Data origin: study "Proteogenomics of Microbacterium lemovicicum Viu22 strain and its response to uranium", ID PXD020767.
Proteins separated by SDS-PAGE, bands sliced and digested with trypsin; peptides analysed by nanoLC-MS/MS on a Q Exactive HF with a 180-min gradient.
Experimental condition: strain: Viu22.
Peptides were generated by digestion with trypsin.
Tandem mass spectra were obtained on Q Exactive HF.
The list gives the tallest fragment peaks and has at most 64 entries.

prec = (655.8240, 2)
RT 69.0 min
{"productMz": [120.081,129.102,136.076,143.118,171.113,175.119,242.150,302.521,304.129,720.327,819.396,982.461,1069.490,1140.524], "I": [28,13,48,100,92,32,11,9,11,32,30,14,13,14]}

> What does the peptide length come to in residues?
12 amino acid residues.

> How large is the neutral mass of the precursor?
1309.633 Da, obtained as 2 × (m/z − 1.00728).

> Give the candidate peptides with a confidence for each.
AVASYVMDEVAR (prob. 99%)

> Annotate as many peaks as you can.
[(136.076, "Imm-Y"), (143.118, "a2"), (171.113, "b2"), (175.119, "y1"), (242.150, "b3"), (720.327, "y6"), (819.396, "y7"), (982.461, "y8"), (1069.490, "y9"), (1140.524, "y10")]